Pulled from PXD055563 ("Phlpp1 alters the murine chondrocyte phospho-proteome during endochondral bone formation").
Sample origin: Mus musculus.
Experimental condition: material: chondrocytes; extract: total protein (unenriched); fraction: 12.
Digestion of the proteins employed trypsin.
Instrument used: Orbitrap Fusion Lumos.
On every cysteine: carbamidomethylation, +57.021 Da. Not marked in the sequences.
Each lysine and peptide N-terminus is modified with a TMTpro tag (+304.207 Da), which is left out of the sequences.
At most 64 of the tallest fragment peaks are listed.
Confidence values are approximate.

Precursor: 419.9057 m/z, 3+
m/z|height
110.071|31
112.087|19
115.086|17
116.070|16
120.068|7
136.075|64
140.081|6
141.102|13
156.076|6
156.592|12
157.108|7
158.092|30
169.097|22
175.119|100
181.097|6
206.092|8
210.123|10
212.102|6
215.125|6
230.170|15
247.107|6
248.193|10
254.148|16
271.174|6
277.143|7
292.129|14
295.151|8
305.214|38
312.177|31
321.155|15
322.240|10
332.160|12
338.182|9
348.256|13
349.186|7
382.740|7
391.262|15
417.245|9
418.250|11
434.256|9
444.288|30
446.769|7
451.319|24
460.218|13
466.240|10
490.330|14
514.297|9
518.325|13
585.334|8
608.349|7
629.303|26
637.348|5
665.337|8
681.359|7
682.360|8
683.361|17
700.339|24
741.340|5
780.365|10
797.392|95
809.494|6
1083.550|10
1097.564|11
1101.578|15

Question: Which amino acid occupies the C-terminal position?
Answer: Arginine (R)

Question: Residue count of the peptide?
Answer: A total of 7 residues.

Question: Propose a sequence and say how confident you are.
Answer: RPAYQYR
Confidence: near certain, 99%
Competing matches: none

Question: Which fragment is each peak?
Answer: 112.09 = imm. R-NH3; 136.08 = imm. Y; 157.11 = y1-H2O; 158.09 = y1-NH3; 175.12 = y1; 271.17 = b2-NH3^2; 305.21 = whole tag; 321.16 = y2-NH3; 332.16 = internal PAY; 338.18 = y2; 460.22 = internal PAYQ; 466.24 = y3; 629.30 = y4; 700.34 = y5; 780.37 = y6-NH3; 797.39 = y6

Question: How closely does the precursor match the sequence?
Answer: Since the calculated m/z is 419.9056, the error works out to +0.2 ppm.